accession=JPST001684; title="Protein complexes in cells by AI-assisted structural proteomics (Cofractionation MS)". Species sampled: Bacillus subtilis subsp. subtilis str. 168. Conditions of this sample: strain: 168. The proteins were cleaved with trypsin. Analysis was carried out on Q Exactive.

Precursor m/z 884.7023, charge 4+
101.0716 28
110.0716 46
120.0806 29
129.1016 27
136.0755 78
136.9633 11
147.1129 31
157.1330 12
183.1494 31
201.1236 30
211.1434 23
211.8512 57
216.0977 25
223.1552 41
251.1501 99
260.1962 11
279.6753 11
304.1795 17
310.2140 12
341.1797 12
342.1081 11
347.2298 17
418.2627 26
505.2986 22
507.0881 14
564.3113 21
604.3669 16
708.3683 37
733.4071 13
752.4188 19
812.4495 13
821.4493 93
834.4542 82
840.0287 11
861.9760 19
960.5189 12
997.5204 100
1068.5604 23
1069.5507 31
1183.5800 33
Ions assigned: none made
Interpretation: no peptide assigned